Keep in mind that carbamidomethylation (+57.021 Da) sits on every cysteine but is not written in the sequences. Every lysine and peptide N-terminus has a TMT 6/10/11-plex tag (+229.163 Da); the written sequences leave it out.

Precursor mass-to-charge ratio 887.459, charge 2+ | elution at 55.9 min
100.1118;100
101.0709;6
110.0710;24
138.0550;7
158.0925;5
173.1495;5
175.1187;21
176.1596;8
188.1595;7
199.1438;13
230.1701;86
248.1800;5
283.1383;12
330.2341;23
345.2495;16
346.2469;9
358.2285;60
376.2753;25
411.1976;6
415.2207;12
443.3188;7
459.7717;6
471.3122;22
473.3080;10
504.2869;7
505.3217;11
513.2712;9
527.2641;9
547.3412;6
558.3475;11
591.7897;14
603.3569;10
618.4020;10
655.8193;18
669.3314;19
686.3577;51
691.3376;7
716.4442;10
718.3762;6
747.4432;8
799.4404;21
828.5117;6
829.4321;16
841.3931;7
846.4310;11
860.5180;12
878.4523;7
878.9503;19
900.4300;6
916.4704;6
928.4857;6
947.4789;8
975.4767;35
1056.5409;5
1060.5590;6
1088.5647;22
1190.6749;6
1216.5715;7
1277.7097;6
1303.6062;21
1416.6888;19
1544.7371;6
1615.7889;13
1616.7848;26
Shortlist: {"QISCQEIPGQQTR": "99%"}
Theoretical neutral mass: 1772.9042 Da
Backbone bonds with an ion: 8 of 12
Protein match: Complement factor properdin (CFP, Q17QC8)
Observed mass: 1772.903 Da
Matched peaks:
immonium Q: 101.07
y1-17: 158.09
y1: 175.12
intact tag: 230.17
PGQ internal: 283.14
a1: 330.23
b1: 358.23
PGQQ internal: 411.20
a2: 443.32
b2: 471.31
b3: 558.35
y6-17: 669.33
y6: 686.36
b4: 718.38
y7: 799.44
b5: 846.43
precursor-18(2+): 878.45
precursor-17(2+): 878.95
y8: 928.49
a6: 947.48
b6: 975.48
y9: 1056.54
a7: 1060.56
b7: 1088.56
y10: 1216.57
y11: 1303.61
y12: 1416.69

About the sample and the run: The sample was sourced from Bos taurus. Serum proteins (35 µg) reduced with DTT, alkylated with iodoacetamide, acetone-precipitated, trypsin-digested, TMT sixplex labelled with pooled internal standard; nanoLC on C18 50 cm column, 120 min gradient, Q Exactive DDA. Recorded for this sample: material: serum; time: 12-24 h after calving; mixed groups: retained placenta and physiologic puerperium samples plus pooled internal standard. Protein cleavage by trypsin. Spectra were acquired on Q Exactive.